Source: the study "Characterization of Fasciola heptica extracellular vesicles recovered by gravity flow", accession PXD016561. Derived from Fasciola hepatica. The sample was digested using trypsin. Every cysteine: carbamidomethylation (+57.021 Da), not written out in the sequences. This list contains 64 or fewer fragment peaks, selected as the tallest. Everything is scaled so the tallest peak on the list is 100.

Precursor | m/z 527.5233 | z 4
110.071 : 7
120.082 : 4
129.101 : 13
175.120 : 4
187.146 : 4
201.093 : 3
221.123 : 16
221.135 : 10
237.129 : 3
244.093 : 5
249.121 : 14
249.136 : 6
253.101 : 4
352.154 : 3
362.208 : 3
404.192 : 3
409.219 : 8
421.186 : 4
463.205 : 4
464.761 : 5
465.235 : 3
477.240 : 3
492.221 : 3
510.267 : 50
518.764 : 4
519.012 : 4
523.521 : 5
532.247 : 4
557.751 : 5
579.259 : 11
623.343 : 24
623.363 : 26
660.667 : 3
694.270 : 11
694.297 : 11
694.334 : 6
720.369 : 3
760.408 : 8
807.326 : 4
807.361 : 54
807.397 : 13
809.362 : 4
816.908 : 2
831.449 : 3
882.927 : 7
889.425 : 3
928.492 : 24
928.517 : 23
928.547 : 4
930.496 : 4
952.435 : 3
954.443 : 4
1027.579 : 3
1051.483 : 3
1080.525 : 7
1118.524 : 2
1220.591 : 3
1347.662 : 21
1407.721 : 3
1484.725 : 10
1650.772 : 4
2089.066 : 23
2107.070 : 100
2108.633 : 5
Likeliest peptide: KTLNENQDHVPAHLTSFR - 0.99
Modified residues: none
Chemical formula: C91H143N29O29
Mass error: +1.6 ppm
Taxon: Fasciola hepatica
Observed mass: 2106.064 Da
Residues the ladder does not order: K1-L3, E5-N6, Q7-H9, S16-F17
Interpreted peaks:
110.071 : 7 H immonium
120.082 : 4 F immonium
129.101 : 13 ?
175.120 : 4 y1
187.146 : 4 ?
201.093 : 3 ?
221.123 : 16 ?
221.135 : 10 ?
237.129 : 3 ?
244.093 : 5 ?
249.121 : 14 ?
249.136 : 6 ?
253.101 : 4 ?
352.154 : 3 ?
362.208 : 3 ?
404.192 : 3 ?
409.219 : 8 y3
421.186 : 4 ?
463.205 : 4 ?
464.761 : 5 y8^2+
465.235 : 3 ?
477.240 : 3 ?
492.221 : 3 ?
510.267 : 50 y4
518.764 : 4 ?
519.012 : 4 ?
523.521 : 5 ?
532.247 : 4 b9-NH3^2+
557.751 : 5 ?
579.259 : 11 ?
623.343 : 24 y5
623.363 : 26 ?
660.667 : 3 ?
694.270 : 11 ?
694.297 : 11 ?
694.334 : 6 ?
720.369 : 3 ?
760.408 : 8 y6
807.326 : 4 ?
807.361 : 54 ?
807.397 : 13 ?
809.362 : 4 ?
816.908 : 2 y14-H2O^2+
831.449 : 3 y7
882.927 : 7 y15^2+
889.425 : 3 ?
928.492 : 24 y8
928.517 : 23 ?
928.547 : 4 ?
930.496 : 4 ?
952.435 : 3 ?
954.443 : 4 ?
1027.579 : 3 y9
1051.483 : 3 ?
1080.525 : 7 b9
1118.524 : 2 ?
1220.591 : 3 ?
1347.662 : 21 b12
1407.721 : 3 y12
1484.725 : 10 b13
1650.772 : 4 y14
2089.066 : 23 ?
2107.070 : 100 p
2108.633 : 5 ?